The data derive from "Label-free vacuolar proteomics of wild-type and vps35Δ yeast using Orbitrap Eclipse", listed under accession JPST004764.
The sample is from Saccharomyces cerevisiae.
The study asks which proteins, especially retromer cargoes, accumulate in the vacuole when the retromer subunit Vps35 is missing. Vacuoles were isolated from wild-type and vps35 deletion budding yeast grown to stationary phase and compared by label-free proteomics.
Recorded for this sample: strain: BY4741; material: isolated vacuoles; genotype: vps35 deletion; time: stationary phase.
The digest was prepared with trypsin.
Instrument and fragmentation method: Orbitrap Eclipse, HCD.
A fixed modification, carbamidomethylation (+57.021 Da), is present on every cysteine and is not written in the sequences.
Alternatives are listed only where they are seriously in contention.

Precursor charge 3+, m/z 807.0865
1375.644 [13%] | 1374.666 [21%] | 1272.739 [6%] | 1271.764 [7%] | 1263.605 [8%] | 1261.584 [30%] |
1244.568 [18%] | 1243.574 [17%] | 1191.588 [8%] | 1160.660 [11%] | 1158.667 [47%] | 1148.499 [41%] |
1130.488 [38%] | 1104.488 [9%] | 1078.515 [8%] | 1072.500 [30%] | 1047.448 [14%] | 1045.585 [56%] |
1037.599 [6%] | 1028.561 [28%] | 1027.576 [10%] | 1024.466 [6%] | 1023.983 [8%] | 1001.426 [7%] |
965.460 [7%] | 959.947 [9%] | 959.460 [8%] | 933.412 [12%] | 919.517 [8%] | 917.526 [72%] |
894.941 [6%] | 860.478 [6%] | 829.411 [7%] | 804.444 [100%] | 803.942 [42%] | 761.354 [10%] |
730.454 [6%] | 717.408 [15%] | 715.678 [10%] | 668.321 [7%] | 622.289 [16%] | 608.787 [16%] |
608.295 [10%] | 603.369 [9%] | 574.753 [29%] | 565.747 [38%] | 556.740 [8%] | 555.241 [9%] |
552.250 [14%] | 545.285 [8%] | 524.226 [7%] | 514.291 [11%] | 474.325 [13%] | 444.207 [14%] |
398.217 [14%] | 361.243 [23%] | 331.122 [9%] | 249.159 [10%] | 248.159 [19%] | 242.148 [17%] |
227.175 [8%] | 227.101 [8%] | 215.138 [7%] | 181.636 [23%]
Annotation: 248.159 (y2 +TK), 361.243 (y3 +L), 474.325 (y4 +I), 603.369 (y5 +E), 717.408 (y6 +N), 804.444 (y7 +S), 917.526 (y8 +L), 1045.585 (y9 +Q), 1158.667 (y10 +L), 1271.764 (y11 +L), 398.217 (b3 +FLH), 545.285 (b4 +F), 761.354 (b6 +TD), 933.412 (b8 +GD), 1047.448 (b9 +N), 524.226 (b9++), 1148.499 (b10 +T), 574.753 (b10++), 1261.584 (b11 +L), 1374.666 (b12 +L), 1027.576 (y9-H2O), 1028.561 (y9-NH3), 514.291 (y9-H2O++), 1130.488 (b10-H2O), 565.747 (b10-H2O++), 1243.574 (b11-H2O), 622.289 (b11-H2O++), 215.138 (internal TL), 227.175 (internal LL), 242.148 (internal LQ), 331.122 (internal DNT), 444.207 (internal DNTL), 1244.568 (b11-H2O isotope)
Putative peptide: FLHFTDGDNTLLQLSNEILTK
Match confidence: very high, 99%
Modified residues: none
Precursor error: -2.2 ppm
Bonds covered: 15 of 20
Taxon: Saccharomyces cerevisiae